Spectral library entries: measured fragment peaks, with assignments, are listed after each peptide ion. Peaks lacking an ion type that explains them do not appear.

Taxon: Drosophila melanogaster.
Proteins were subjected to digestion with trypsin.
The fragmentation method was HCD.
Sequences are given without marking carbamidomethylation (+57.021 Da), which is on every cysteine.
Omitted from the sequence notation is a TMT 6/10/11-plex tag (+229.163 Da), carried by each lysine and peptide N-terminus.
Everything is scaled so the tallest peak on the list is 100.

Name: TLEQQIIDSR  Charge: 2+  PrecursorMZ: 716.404
112.087;5% imm. R-NH3
158.093;14% y1-NH3
175.119;30% y1
230.171;41% tag ion
244.141;4% y2-H2O
245.125;10% y2-NH3
257.125;4% internal QQ
262.151;100% y2
303.223;6% a1
331.218;15% b1
360.152;4% y3-NH3
444.303;11% b2
545.352;4% a3
573.345;22% b3
701.405;18% b4
801.468;6% a5
829.463;26% b5
859.465;6% y7
942.549;9% b6
988.506;4% y8
1101.597;5% y9
1170.658;11% b8
Probability correct: 99%

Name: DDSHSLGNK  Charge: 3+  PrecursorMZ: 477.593
110.072;100% imm. H
197.104;3% internal SH-CO
225.099;6% internal SH
230.171;40% tag ion
333.657;3% b4-H2O++
342.662;17% b4++
345.198;8% b1
376.276;18% y1
377.172;14% b5-H2O++
386.178;12% b5++
460.225;36% b2
490.320;10% y2
519.263;11% a3
529.247;9% b3-H2O
547.258;50% b3
547.341;39% y3
656.322;5% a4
660.426;14% y4
684.315;5% b4
747.458;10% y5
Probability correct: 99%